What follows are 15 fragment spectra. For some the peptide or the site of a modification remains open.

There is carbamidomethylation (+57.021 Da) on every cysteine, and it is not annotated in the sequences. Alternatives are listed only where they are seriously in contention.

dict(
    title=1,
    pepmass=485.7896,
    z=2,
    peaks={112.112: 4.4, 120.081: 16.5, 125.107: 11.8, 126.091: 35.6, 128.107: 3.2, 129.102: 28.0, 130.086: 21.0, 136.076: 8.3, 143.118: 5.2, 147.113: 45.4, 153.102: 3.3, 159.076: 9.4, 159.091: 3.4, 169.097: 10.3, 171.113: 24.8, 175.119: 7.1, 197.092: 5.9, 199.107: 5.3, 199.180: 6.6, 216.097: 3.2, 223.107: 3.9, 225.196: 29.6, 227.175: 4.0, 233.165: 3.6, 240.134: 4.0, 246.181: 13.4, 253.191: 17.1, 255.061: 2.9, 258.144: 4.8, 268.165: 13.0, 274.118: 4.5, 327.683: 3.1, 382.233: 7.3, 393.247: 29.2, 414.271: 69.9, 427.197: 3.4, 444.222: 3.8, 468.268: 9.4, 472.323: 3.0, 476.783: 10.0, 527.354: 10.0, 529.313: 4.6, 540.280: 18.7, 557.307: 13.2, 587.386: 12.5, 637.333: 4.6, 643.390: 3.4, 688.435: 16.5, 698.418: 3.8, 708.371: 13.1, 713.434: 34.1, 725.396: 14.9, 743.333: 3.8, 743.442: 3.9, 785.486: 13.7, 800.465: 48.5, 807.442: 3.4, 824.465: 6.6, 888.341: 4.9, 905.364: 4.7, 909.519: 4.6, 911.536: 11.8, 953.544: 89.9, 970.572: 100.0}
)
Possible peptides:
#1 [Acetyl]-KSWIPAVK (confidence 90%)
Calculated monoisotopic mass: 969.5648 Da
Fragment matches:
y1-18: 129.102
y1-17: 130.086
a1: 143.118
y1: 147.113
imm. W: 159.091
int(PA): 169.097
b1: 171.113
b2-18: 240.134
y2: 246.181
b2: 258.144
int(PAV): 268.165
int(SW): 274.118
b5^2: 327.683
y4: 414.271
b3-17: 427.197
b3: 444.222
precursor-18^2: 476.783
y5: 527.354
a4: 529.313
b4-17: 540.280
b4: 557.307
b5-17: 637.333
b6-17: 708.371
y6: 713.434
b6: 725.396
y7: 800.465
b7-17: 807.442
b7: 824.465
precursor: 970.572

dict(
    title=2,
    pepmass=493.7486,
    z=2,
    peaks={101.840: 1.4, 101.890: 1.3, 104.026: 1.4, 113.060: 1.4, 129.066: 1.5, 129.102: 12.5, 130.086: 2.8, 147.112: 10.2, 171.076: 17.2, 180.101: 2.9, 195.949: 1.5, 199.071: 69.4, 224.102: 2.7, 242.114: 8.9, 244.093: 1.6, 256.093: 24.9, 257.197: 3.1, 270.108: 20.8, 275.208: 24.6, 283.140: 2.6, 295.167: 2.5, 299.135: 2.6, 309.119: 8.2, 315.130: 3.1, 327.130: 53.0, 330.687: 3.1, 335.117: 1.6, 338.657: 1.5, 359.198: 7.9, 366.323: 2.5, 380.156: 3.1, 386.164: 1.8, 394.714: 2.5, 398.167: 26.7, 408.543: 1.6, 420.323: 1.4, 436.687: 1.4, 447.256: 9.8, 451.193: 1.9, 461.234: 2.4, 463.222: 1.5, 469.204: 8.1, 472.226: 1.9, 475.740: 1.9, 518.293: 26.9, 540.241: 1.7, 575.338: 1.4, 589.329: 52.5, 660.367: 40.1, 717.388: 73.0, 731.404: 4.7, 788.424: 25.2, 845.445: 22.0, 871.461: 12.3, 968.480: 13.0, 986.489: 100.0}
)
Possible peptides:
#1 [Delta:H(2)C(2)]-DGAGAAAGDKK (confidence 85%)
Calculated monoisotopic mass: 985.4829 Da
Fragment matches:
int(GA): 129.066
y1-18: 129.102
y1-17: 130.086
y1: 147.112
a2: 171.076
b2: 199.071
a3: 242.114
int(AGD): 244.093
y2-18: 257.197
b3: 270.108
y2: 275.208
y6^2: 295.167
a4: 299.135
b4-18: 309.119
int(AAGD): 315.130
b4: 327.130
y7^2: 330.687
y8^2: 359.198
b5-18: 380.156
y9^2: 394.714
b5: 398.167
y4: 447.256
b6-18: 451.193
b6: 469.204
y5: 518.293
b7: 540.241
y6: 589.329
y7: 660.367
y8: 717.388
y9: 788.424
y10: 845.445
precursor: 986.489

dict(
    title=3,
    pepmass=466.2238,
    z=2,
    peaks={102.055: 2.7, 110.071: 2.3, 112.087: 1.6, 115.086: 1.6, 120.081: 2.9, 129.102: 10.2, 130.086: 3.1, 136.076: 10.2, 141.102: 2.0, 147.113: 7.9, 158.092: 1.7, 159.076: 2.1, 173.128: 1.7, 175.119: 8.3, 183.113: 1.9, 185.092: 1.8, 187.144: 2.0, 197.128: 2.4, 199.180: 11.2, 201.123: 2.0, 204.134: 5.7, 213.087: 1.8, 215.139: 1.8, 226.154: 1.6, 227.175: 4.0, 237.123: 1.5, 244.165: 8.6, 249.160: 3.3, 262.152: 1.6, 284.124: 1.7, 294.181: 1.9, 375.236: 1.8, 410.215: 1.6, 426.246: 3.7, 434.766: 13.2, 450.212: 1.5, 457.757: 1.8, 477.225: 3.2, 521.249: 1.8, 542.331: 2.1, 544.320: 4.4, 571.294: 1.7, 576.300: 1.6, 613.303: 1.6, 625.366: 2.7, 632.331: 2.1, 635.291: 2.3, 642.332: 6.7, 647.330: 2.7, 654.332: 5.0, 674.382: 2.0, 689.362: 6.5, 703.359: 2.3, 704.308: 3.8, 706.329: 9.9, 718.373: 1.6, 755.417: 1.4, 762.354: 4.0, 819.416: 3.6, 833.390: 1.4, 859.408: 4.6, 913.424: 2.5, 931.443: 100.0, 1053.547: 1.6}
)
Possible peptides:
#1 APDAVMGNR via the M+1 peak (confidence 85%)
Calculated monoisotopic mass: 929.4389 Da
Fragment matches:
imm. R-17: 112.087
a2: 141.102
y1-17: 158.092
y1: 175.119
b3: 284.124
y4: 477.225
y6: 647.330
y7: 762.354
y8: 859.408

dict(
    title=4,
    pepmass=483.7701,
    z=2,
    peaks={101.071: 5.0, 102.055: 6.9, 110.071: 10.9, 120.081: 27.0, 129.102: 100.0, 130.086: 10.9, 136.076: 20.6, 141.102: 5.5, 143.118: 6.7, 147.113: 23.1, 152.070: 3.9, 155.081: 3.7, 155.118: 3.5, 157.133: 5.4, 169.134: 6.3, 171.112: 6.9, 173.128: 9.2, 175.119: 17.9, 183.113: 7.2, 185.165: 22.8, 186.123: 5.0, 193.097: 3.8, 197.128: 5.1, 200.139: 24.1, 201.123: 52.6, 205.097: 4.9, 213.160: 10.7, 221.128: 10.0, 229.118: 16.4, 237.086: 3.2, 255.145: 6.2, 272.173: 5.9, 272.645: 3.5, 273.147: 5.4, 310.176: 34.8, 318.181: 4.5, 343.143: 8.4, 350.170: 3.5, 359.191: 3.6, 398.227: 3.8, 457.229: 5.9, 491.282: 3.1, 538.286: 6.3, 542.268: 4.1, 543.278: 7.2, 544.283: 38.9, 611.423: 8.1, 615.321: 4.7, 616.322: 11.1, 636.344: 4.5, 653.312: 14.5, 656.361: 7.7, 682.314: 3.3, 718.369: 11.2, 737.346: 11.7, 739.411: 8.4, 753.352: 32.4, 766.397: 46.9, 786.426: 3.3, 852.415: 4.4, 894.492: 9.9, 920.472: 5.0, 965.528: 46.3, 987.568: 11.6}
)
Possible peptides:
#1 AKLDLDYK via the M+1 peak (confidence 98%)
Calculated monoisotopic mass: 964.5229 Da
Fragment matches:
y1-18: 129.102
y1-17: 130.086
imm. Y: 136.076
y1: 147.113
b2-17: 183.113
b2: 200.139
y2: 310.176
int(LDLD): 457.229
y4: 538.286
y5: 653.312
b6: 656.361
y6: 766.397
y7: 894.492
precursor: 965.528

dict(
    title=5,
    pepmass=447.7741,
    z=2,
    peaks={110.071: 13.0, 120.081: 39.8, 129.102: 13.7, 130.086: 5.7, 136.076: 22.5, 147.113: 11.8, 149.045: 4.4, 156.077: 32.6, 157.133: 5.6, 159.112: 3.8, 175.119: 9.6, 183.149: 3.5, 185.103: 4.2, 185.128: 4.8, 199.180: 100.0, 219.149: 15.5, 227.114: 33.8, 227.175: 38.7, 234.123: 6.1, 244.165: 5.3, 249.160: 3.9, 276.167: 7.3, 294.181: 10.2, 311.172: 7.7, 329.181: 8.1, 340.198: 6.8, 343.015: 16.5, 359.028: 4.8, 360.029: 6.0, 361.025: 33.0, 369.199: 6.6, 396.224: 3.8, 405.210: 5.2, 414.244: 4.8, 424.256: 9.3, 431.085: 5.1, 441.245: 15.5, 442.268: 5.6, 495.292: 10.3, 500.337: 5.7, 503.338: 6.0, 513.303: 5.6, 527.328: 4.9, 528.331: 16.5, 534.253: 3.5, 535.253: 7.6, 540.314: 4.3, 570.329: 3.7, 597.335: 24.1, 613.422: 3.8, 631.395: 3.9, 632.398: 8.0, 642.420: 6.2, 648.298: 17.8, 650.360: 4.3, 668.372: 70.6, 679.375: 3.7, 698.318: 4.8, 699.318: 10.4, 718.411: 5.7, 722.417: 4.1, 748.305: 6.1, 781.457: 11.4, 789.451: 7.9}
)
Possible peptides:
#1 LLAGVTIAH (confidence 99%)
Calculated monoisotopic mass: 893.5335 Da
Fragment matches:
imm. H: 110.071
y1: 156.077
int(LA-28): 157.133
int(LA): 185.128
a2: 199.180
y2: 227.114
b2: 227.175
int(AGVT): 329.181
y3: 340.198
y4: 441.245
y5: 540.314
y6: 597.335
y7-18: 650.360
y7: 668.372
y8: 781.457

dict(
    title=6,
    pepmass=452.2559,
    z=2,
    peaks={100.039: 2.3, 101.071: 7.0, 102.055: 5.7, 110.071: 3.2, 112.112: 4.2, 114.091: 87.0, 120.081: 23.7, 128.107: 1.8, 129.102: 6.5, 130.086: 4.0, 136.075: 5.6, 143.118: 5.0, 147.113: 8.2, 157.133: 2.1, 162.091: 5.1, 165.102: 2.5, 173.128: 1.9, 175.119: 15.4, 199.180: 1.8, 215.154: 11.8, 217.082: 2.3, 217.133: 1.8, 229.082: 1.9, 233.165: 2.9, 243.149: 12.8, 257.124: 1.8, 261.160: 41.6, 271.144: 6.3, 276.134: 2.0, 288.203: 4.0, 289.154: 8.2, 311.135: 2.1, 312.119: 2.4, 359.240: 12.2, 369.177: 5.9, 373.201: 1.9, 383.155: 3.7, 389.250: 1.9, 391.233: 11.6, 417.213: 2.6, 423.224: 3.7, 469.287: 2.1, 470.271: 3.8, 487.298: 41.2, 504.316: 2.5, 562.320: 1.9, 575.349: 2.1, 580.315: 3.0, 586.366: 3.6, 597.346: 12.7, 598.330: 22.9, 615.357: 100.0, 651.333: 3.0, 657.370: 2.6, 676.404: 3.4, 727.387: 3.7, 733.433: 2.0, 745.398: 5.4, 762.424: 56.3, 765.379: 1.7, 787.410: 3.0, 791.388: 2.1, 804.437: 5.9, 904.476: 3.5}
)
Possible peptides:
#1 [Acetyl]-VFQQALR (confidence 85%)
Calculated monoisotopic mass: 902.4974 Da
Fragment matches:
imm. Q: 101.071
a1: 114.091
imm. F: 120.081
y1: 175.119
int(QQ): 257.124
a2: 261.160
b2-18: 271.144
int(FQ): 276.134
y2: 288.203
b2: 289.154
y3: 359.240
y6-17^2: 373.201
b3: 417.213
y4-18: 469.287
y4-17: 470.271
y4: 487.298
y5-17: 598.330
y5: 615.357
y6-17: 745.398
y6: 762.424

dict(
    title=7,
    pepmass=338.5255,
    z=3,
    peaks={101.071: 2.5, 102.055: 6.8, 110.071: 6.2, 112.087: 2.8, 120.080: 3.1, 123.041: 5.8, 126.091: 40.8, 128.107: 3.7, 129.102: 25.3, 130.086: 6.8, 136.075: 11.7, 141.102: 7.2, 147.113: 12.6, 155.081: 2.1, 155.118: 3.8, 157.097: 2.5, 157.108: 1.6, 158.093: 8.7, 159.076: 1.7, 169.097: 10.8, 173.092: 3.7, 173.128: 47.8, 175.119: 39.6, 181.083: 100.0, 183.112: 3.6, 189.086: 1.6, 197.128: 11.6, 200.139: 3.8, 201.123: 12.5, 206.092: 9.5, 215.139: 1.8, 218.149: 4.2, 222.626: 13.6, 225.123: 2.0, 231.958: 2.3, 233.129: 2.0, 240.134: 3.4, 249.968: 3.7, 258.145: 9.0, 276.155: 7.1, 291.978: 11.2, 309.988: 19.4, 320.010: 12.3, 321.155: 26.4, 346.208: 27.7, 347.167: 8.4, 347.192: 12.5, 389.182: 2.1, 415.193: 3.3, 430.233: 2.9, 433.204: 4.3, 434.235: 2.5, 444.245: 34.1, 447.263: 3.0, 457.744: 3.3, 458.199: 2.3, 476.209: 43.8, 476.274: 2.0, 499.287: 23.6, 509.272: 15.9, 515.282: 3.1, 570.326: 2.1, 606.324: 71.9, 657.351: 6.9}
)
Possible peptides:
#1 KAEK[Acetyl]APAEK (confidence 90%)
Calculated monoisotopic mass: 1012.5553 Da
Fragment matches:
imm. E: 102.055
imm. K(ac)-17: 126.091
y1-18: 129.102
y1-17: 130.086
y1: 147.113
b2-17: 183.112
b2: 200.139
y4^2: 222.626
y5^2: 258.145
y2: 276.155
y3: 347.192
b8^2: 434.235
y4: 444.245
b4: 499.287
y5: 515.282
b5: 570.326

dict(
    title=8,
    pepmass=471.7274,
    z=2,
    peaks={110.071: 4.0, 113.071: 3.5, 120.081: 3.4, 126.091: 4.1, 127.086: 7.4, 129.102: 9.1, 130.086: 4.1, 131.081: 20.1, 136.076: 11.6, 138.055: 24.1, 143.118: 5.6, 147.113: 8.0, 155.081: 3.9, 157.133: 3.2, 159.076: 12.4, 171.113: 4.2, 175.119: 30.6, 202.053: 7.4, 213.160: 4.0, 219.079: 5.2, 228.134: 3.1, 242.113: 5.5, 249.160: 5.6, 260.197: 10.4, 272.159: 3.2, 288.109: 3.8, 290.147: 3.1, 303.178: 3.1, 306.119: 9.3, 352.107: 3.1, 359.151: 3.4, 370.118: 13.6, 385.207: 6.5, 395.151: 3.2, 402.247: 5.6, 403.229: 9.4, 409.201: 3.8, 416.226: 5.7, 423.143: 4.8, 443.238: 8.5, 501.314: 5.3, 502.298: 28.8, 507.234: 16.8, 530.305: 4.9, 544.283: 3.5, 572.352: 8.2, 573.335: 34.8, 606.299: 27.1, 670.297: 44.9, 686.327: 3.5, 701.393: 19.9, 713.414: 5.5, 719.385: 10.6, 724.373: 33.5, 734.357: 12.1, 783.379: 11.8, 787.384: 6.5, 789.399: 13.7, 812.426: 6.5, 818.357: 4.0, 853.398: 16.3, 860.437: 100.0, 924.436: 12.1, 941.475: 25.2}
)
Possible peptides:
#1 SAIYNM[Oxidation]AR via the M+1 peak (confidence 90%)
Calculated monoisotopic mass: 940.4437 Da
Fragment matches:
a2: 131.081
imm. Y: 136.076
b2: 159.076
y1: 175.119
b3: 272.159
y4-64: 443.238
y4: 507.234
y5-64: 606.299
y5: 670.297
y6-64: 719.385
y6: 783.379

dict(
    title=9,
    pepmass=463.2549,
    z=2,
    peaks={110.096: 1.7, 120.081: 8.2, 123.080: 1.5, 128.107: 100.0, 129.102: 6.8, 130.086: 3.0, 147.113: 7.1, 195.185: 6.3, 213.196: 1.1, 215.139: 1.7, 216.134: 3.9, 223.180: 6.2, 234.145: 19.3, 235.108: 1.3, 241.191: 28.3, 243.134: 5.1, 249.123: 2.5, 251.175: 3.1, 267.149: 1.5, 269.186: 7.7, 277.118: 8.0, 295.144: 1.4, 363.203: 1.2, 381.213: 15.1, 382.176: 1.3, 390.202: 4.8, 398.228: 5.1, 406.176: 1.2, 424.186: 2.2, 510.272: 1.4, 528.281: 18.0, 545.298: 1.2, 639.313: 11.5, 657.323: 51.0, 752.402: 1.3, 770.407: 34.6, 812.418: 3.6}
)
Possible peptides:
#1 [Acetyl]-LLEFFSK (confidence 85%)
Calculated monoisotopic mass: 924.4957 Da
Fragment matches:
imm. F: 120.081
a1: 128.107
y1-18: 129.102
y1-17: 130.086
y1: 147.113
int(LE-28): 215.139
y2-18: 216.134
y2: 234.145
int(FS): 235.108
a2: 241.191
int(LE): 243.134
int(EF-28): 249.123
b2-18: 251.175
int(FF-28): 267.149
b2: 269.186
int(EF): 277.118
int(FF): 295.144
y3-18: 363.203
y3: 381.213
int(FFS): 382.176
int(LEF): 390.202
b3: 398.228
int(EFF-18): 406.176
int(EFF): 424.186
y4-18: 510.272
y4: 528.281
b4: 545.298
y5-18: 639.313
y5: 657.323
y6-18: 752.402
y6: 770.407

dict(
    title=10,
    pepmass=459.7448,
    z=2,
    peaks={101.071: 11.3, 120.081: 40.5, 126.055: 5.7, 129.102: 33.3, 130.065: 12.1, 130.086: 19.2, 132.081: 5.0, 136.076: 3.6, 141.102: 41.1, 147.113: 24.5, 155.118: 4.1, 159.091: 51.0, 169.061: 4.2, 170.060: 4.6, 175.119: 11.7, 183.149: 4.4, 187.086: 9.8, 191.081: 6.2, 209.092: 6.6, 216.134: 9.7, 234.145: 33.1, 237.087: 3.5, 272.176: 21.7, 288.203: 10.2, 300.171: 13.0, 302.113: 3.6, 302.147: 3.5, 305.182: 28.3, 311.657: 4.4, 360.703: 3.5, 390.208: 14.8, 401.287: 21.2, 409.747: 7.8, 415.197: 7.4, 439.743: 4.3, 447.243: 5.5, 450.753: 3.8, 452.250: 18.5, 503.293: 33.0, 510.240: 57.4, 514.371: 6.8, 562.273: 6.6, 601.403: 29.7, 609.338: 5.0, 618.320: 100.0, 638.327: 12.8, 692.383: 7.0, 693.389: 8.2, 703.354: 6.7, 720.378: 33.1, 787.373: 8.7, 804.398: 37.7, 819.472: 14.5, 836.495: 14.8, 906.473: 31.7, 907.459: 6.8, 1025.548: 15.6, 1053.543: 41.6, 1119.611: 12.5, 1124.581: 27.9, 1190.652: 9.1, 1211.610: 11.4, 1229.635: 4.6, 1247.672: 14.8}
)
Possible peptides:
#1 IWDLASGR via the M+1 peak (confidence 90%)
Calculated monoisotopic mass: 916.4767 Da
Fragment matches:
imm. W: 159.091
y1: 175.119
a2: 272.176
b2: 300.171
y3-17: 302.147
y4: 390.208
b3: 415.197
y5: 503.293
y6: 618.320
y7-17: 787.373
y7: 804.398

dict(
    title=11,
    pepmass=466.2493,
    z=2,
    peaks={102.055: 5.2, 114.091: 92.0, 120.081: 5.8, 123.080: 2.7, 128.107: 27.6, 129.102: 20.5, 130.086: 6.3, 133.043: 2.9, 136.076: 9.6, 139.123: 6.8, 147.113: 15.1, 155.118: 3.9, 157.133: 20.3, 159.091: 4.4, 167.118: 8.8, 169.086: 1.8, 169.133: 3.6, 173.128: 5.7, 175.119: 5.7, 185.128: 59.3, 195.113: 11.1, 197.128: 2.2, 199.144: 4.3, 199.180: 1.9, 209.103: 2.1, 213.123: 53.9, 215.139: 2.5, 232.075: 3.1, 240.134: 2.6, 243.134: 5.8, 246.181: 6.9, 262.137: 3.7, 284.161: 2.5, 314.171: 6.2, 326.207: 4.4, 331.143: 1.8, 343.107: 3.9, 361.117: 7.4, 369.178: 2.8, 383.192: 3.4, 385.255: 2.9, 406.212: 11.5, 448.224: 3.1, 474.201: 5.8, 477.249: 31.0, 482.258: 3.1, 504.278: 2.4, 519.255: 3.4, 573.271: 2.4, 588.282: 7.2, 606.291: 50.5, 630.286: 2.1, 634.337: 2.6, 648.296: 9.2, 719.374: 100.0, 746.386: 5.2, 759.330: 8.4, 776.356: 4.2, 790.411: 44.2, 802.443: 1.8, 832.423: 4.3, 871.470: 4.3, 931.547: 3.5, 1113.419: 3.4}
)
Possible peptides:
#1 [Acetyl]-VALEACVK (confidence 75%)
Fragment matches:
imm. E: 102.055
a1: 114.091
y1-18: 129.102
y1-17: 130.086
imm. C(cam): 133.043
y1: 147.113
a2: 185.128
b2-18: 195.113
b2: 213.123
int(LE-28): 215.139
int(AC): 232.075
int(LE): 243.134
y2: 246.181
int(ALE): 314.171
b3: 326.207
int(ACV): 331.143
int(EAC-18): 343.107
int(EAC): 361.117
y3: 406.212
int(LEAC): 474.201
y4: 477.249
y5-18: 588.282
y5: 606.291
y6: 719.374
y7: 790.411

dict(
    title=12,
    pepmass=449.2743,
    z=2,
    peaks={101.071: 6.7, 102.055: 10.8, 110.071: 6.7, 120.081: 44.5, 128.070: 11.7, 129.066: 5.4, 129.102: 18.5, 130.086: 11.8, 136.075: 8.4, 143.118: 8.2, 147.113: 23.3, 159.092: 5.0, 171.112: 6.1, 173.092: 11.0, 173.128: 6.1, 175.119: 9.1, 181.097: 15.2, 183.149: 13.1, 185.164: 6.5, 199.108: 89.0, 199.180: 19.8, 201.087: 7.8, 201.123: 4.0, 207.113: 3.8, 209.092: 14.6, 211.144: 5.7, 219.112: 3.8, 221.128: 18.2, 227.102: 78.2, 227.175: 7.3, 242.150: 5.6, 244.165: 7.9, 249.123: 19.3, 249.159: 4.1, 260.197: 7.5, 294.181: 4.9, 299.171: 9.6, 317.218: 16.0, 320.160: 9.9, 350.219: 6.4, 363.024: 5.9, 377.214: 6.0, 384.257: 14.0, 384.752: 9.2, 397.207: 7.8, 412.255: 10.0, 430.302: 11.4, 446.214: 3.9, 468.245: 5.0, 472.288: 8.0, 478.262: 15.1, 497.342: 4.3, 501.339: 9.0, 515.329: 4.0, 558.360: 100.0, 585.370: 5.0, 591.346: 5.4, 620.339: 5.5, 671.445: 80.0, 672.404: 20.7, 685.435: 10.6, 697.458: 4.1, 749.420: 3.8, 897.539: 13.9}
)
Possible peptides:
#1 [Delta:H(2)C(2)]-EALGALGLK (confidence 85%)
Calculated monoisotopic mass: 896.5331 Da
Fragment matches:
int(GA-28): 101.071
imm. E: 102.055
a1: 128.070
int(GA): 129.066
y1-18: 129.102
y1-17: 130.086
int(LG-28): 143.118
y1: 147.113
int(LG): 171.112
a2: 199.108
b2-18: 209.092
b2: 227.102
int(ALG): 242.150
y2: 260.197
int(GALG): 299.171
y3: 317.218
b4: 397.207
y4: 430.302
b5: 468.245
y5: 501.339
y6: 558.360
b7-18: 620.339
y7: 671.445
precursor: 897.539

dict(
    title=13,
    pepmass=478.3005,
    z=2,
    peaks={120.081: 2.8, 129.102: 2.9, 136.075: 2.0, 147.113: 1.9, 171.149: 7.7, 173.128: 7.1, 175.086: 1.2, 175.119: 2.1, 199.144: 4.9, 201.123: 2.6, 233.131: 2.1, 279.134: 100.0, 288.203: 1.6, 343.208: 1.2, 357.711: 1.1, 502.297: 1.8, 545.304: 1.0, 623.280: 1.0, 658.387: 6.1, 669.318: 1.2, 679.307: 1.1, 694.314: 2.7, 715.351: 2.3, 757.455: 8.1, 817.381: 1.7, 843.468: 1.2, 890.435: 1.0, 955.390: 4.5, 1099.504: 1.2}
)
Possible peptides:
#1 VVVGVIQNK (confidence 99%)
Calculated monoisotopic mass: 954.5862 Da
Fragment matches:
y1-18: 129.102
y1: 147.113
a2: 171.149
b2: 199.144
y4: 502.297
y6: 658.387
y7: 757.455

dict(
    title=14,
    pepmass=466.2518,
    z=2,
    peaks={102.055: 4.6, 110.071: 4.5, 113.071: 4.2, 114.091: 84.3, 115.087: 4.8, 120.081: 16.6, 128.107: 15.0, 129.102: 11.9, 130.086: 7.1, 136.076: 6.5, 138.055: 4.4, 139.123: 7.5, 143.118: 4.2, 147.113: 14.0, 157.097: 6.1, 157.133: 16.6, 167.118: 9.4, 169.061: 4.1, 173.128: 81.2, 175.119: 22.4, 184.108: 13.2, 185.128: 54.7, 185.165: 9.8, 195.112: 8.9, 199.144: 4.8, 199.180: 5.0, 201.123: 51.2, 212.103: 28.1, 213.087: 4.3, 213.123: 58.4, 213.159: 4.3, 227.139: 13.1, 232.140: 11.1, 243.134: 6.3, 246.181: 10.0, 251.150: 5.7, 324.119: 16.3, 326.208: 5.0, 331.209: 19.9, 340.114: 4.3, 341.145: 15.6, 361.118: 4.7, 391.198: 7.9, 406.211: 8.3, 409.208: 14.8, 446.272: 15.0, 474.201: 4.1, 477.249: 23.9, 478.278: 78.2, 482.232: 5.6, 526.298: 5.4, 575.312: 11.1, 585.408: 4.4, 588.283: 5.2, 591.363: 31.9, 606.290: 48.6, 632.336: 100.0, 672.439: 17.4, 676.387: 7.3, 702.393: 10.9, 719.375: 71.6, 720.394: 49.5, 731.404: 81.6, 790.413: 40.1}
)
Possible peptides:
#1 [Delta:H(2)C(2)]-ANELFVGR (confidence 80%)
Fragment matches:
imm. E: 102.055
imm. F: 120.081
y1: 175.119
a2: 184.108
b2: 212.103
y2: 232.140
b3-17: 324.119
y3: 331.209
b3: 341.145
y4: 478.278
y5: 591.363
y6-18: 702.393

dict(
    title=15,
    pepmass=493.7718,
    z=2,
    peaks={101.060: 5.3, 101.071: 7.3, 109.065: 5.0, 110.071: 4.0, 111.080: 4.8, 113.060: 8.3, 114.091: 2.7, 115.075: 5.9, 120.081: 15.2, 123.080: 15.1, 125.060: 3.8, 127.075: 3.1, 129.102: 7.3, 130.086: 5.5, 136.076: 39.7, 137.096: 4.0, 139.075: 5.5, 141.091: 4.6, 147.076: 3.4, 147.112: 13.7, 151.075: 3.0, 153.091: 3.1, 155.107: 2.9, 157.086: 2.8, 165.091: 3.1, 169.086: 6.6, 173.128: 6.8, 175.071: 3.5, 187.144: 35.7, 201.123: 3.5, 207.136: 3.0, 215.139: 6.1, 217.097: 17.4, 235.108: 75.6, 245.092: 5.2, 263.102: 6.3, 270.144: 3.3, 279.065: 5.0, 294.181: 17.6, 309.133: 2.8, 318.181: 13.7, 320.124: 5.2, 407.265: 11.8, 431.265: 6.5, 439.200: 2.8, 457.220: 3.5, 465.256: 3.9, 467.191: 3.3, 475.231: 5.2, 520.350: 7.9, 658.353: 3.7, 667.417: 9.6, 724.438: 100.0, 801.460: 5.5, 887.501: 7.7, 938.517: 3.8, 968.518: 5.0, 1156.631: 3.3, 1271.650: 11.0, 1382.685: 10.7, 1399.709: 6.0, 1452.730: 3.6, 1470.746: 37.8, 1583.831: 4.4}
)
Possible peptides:
#1 [Acetyl]-GYGFILFK (confidence 85%)
Calculated monoisotopic mass: 985.5273 Da
Fragment matches:
imm. F: 120.081
y1-18: 129.102
y1-17: 130.086
imm. Y: 136.076
y1: 147.112
a2: 235.108
b2-18: 245.092
b2: 263.102
y2: 294.181
int(GFI): 318.181
b3: 320.124
y3: 407.265
int(GFIL): 431.265
a4: 439.200
b4: 467.191
y4: 520.350
y5: 667.417
y6: 724.438
y7: 887.501

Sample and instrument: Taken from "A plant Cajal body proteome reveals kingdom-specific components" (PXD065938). Sample: Nicotiana benthamiana. Protein cleavage by trypsin. Peaks come from MaxQuant's processed lists, in which most multiply charged fragments are given as 1+.